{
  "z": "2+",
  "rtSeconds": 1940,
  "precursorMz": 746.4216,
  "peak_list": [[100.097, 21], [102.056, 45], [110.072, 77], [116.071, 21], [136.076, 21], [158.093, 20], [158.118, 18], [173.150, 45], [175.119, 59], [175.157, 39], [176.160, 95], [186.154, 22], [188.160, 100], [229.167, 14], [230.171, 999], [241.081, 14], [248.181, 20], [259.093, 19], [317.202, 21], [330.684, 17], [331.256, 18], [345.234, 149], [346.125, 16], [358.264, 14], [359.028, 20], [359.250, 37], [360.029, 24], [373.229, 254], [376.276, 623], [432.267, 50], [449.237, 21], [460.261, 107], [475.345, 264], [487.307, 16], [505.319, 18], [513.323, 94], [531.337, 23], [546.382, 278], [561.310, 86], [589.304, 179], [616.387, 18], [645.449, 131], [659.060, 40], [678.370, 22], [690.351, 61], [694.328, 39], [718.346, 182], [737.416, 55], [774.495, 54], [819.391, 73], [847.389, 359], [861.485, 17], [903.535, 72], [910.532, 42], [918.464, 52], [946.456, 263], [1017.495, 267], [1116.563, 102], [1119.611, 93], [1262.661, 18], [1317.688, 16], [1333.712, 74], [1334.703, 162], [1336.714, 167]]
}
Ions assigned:
ion	m/z
immonium E	102.06
tag ion	230.17
int EE-H2O	241.08
int EE	259.09
a1+	345.23
int SEE	346.13
y1-H2O+	358.26
y1-NH3+	359.25
b1+	373.23
y1+	376.28
a2+	432.27
b2+	460.26
y2+	475.35
y3+	546.38
a3+	561.31
b3+	589.30
y4+	645.45
a4+	690.35
b4+	718.35
precursor-H2O++	737.42
y5+	774.50
a5+	819.39
b5+	847.39
y6+	903.54
a6+	918.46
b6+	946.46
b7+	1017.50
b8+	1116.56
y8+	1119.61
Best match: [TMT6plex]-E[Methyl]SEEEVAVK[TMT6plex] (prob. 90%)
Calculated mass: 1490.8234 Da
Backbone bonds with an ion: 8 of 8
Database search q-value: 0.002
From protein: Histidine-rich calcium-binding protein (Hrc, Q9WVE4)
Residues: 420-428
Species: Mus musculus
Measured neutral mass: 1490.829 Da
Order taken from the database: none

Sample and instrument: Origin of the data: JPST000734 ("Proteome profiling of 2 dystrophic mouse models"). The sample analysed here came from Mus musculus. The sample: strain: C57BL/6 background; material: tibialis anterior muscle; health: mixed: healthy and Duchenne muscular dystrophy models; time: 80 weeks of age; multiplexed genotypes: wild type, mdx, mdx52 (3 mice each); fraction: IEF fraction 35. Proteolysis: trypsin. Fragmentation by HCD; spectra measured on Q Exactive.